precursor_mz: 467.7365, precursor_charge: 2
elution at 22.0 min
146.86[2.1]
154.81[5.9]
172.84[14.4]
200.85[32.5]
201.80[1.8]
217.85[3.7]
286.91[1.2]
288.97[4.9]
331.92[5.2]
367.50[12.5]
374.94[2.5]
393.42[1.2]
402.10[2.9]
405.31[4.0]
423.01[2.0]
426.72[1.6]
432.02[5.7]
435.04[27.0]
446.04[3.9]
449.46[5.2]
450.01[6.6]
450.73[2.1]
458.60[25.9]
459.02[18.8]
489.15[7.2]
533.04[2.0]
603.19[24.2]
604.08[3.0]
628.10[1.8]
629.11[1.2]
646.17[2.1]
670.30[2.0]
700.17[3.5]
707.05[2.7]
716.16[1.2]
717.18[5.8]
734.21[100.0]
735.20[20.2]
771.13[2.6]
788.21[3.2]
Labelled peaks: 146.86 y1 +K; 217.85 y2 +A; 288.97 y3 +A; 402.10 y4 +L; 489.15 y5 +S; 603.19 y6 +N; 734.21 y7 +M; 367.50 y7(2+); 432.02 y8(2+) +E; 200.85 b2 +AE; 331.92 b3 +M; 446.04 b4 +N; 533.04 b5 +S; 646.17 b6 +L; 788.21 b8 +AA; 628.10 b6-H2O; 700.17 b7-NH3; 771.13 b8-NH3; 172.84 a2; 458.60 precursor-H2O(2+); 604.08 y6 13C; 735.20 y7 13C
Match: AEMNSLAAK
Est. probability: 0.99
Modifications: none
Error: -0.6 ppm
Backbone bonds with an ion: 8 of 8
Measured neutral mass: 933.458 Da
Residues whose order the peaks leave open: none

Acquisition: The sample derives from Rhizobium cf. leguminosarum. Sample conditions: material: whole cell lysate; treatment: sulfoquinovose. Proteins were proteolysed with trypsin. Acquired on LTQ Orbitrap Elite with CID. MS2 resolution: low (0.5 m/z tolerance).